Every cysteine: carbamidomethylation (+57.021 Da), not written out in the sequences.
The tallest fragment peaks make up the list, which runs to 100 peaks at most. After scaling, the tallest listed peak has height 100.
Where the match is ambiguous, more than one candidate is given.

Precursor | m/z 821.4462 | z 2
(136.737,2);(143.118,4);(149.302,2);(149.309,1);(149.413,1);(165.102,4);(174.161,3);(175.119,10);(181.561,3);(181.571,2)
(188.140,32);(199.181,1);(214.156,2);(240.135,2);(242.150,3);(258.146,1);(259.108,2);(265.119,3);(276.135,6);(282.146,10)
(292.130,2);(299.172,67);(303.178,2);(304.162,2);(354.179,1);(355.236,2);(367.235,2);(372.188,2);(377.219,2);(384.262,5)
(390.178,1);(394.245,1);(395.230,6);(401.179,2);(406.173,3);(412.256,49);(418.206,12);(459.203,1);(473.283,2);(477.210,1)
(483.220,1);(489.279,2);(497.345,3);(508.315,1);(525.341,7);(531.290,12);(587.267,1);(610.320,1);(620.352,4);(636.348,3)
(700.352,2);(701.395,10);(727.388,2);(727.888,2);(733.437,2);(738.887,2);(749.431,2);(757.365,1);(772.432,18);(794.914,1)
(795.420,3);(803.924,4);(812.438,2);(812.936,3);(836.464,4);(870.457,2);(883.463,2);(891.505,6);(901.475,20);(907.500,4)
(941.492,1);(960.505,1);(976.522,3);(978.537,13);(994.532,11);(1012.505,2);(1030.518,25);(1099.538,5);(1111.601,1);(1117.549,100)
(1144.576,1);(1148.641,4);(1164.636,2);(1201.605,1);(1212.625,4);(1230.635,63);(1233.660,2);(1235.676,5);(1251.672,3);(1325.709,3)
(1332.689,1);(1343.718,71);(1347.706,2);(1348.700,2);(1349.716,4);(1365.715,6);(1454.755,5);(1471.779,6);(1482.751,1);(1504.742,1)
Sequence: K(ac)QLLSEEAK(ac)INER 90%
Mass error: +2.7 ppm
Matched intensity: 74%
From protein: Protein GCN20 (GCN20, P43535)
Protein positions: 284-296
Measured neutral mass: 1640.878 Da
Stretches of unproven order: none
Annotation: 143.118 = a1 | 175.119 = y1 | 214.156 = internal QL-CO | 242.150 = internal QL | 282.146 = b2-NH3 | 299.172 = b2 | 304.162 = y2 | 355.236 = internal QLL | 384.262 = a3 | 394.245 = b3-H2O | 395.230 = b3-NH3 | 401.179 = y3-NH3 | 412.256 = b3 | 418.206 = y3 | 497.345 = a4 | 508.315 = b4-NH3 | 525.341 = b4 | 531.290 = y4 | 701.395 = y5 | 727.388 = y12-H2O 2+ | 727.888 = y12-H2O 2+ iso1 | 772.432 = y6 | 812.438 = prec-H2O 2+ | 812.936 = prec-NH3 2+ | 870.457 = b7 | 883.463 = y7-H2O | 901.475 = y7 | 941.492 = b8 | 1012.505 = y8-H2O | 1030.518 = y8 | 1099.538 = y9-H2O | 1111.601 = b9 | 1117.549 = y9 | 1212.625 = y10-H2O | 1230.635 = y10 | 1325.709 = y11-H2O | 1343.718 = y11 | 1454.755 = y12-NH3 | 1471.779 = y12

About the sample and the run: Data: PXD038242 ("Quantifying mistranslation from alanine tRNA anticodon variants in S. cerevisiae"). The biological material was derived from Saccharomyces cerevisiae. Recorded for this sample: material: cells; medium: medium lacking leucine and uracil. Peptides were generated by digestion with trypsin. Spectra were acquired by HCD fragmentation; the instrument was Orbitrap Eclipse.